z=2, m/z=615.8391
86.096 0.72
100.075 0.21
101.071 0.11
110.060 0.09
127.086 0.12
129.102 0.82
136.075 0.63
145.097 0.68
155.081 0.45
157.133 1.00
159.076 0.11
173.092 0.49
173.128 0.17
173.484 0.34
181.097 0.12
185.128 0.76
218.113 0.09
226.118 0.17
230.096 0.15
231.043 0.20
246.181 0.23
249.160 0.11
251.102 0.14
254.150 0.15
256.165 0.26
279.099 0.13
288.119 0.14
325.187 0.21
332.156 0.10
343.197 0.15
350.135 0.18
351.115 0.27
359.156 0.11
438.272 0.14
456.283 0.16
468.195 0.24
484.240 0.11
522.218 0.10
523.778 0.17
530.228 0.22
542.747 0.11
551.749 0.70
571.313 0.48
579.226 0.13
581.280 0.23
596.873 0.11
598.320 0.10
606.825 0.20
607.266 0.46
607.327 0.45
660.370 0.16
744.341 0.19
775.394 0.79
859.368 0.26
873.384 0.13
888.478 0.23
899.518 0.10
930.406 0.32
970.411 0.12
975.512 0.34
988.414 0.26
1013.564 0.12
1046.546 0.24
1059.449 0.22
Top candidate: ALASIDSKLNQA
ID confidence: 99%
Lower-ranked matches: none found
Elemental formula: C52H91N15O19
Precursor mass error: +1.7 ppm
Cleavages seen: 7 of 11
Source protein: Vinculin (VCL, P18206)
Taxon: Homo sapiens
Observed mass: 1229.664 Da
Order not shown by the fragments: A1-L2, S7-L9, Q11-A12
Peak annotations: a2 = 157.133, y7 = 775.394, b2 = 185.128, immonium L/I = 86.096, b6 = 571.313, p-NH3++ = 607.327, y9 = 975.512, b3 = 256.165, y10 = 1046.546, y8 = 888.478, b4-H2O = 325.187, y10++ = 523.778, b5 = 456.283, y6 = 660.370, b4 = 343.197, b5-H2O = 438.272, b10 = 1013.564, immonium Q = 101.071, b9 = 899.518, y3 = 332.156, y2 = 218.113

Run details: The specimen is from Homo sapiens. Proteolytic digestion was not part of the sample preparation. How were the spectra acquired? On Orbitrap Fusion, using HCD.